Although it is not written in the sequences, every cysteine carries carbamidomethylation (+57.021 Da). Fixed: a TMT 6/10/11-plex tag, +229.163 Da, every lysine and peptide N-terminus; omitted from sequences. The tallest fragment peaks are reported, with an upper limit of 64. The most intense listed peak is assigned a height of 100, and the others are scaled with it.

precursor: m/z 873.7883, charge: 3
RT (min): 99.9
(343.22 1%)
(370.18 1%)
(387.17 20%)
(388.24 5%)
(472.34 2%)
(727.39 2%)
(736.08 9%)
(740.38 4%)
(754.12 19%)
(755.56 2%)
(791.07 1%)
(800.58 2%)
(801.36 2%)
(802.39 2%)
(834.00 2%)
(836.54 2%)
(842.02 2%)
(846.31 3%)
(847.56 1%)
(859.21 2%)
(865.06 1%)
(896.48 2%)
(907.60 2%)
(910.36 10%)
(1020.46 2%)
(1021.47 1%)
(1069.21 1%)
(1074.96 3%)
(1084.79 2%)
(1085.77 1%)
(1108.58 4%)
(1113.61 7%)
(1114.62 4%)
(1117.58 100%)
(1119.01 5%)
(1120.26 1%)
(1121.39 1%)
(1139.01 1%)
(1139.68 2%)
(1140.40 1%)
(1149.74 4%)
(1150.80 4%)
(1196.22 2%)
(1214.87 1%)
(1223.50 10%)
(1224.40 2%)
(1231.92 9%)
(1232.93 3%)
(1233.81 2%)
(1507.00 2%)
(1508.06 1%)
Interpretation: LEGCFALEKPSGAPTTDPDR (99%)
Modified residues: only the fixed ones
Formula: C108[13C]8H185N27[15N]2O37S
Calculated monoisotopic mass: 2618.3416 Da
Intensity explained: 74%
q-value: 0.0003
From protein: Nuclear pore complex protein Nup98-Nup96 (PAPYR_6845, A0ABQ8ULG2)
Residues: 1255-1274
Taxon: Paratrimastix pyriformis
Precursor neutral mass: 2618.343 Da
Order taken from the database: L1-E2, G3-L7, P10-S11, G12-A13, P14-D17, P18-D19
Identified fragments: 387.17 -> y3, 388.24 -> y3 isotope, 472.34 -> b2, 736.08 -> y12++, 754.12 -> b9++ or y19-H2O+++, 800.58 -> y13++, 846.31 -> b11++, 910.36 -> b13++, 1074.96 -> y18++, 1113.61 -> y11, 1114.62 -> y11 isotope, 1117.58 -> b17++, 1149.74 -> b8, 1223.50 -> b19++, 1507.00 -> b9, 1508.06 -> b9 isotope

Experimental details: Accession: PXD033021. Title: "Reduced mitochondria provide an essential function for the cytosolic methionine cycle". Sample source (organism): Paratrimastix pyriformis. Conditions of this sample: material: cells; tmt channels: differential centrifugation subcellular fractions (LOPIT). Proteins were subjected to digestion with trypsin. Tandem mass spectra were obtained on Orbitrap Fusion by means of CID fragmentation. MS2 resolution: low (0.5 m/z tolerance).